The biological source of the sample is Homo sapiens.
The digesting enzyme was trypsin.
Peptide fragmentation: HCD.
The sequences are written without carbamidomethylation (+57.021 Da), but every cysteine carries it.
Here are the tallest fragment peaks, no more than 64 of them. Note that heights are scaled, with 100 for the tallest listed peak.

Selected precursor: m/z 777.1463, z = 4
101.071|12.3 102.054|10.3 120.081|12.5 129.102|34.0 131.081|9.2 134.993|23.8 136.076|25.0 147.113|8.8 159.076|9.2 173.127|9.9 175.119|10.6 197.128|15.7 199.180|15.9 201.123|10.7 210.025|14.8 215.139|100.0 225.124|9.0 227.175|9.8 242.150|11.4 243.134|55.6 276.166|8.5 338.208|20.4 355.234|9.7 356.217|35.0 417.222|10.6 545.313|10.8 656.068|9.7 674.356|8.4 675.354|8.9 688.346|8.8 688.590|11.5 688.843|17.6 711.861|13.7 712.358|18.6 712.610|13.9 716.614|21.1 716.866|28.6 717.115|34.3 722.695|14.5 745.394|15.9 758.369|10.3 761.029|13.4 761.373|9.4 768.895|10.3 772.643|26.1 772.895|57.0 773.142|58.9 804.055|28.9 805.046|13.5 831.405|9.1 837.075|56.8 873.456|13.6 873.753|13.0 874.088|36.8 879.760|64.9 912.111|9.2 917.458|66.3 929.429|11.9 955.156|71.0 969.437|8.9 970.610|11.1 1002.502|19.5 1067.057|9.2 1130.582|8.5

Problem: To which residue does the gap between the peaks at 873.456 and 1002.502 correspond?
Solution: A residue mass of 129.043, that of glutamate (E), matches the observed gap of 129.046.

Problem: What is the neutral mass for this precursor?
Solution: (m/z − 1.00728) × 4 = 3104.556 Da.

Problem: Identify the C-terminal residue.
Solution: Residue: arginine (R).

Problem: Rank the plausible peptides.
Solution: {"EILLQVEDERKMAEQYKEQAEKGNAR": "99%"}

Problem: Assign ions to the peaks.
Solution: 101.071 immonium Q, 102.054 a1, 136.076 immonium Y, 175.119 y1, 199.180 internal IL-CO, 215.139 a2, 225.124 b2-H2O, 227.175 internal IL, 242.150 internal LQ, 243.134 b2, 338.208 b3-H2O, 355.234 internal LLQ, 356.217 b3, 417.222 y4, 545.313 y5, 674.356 y6, 688.346 y23++++, 716.614 y24++++, 716.866 y24++++ iso1, 717.115 y24++++ iso2, 722.695 y18+++, 745.394 y7, 761.029 y19+++, 772.643 prec-H2O++++, 772.895 prec-NH3++++, 773.142 prec-NH3++++ iso1, 804.055 y20+++, 837.075 y21+++, 873.456 y8, 879.760 y22+++, 917.458 y23+++, 955.156 y24+++, 1002.502 y9, 1130.582 y10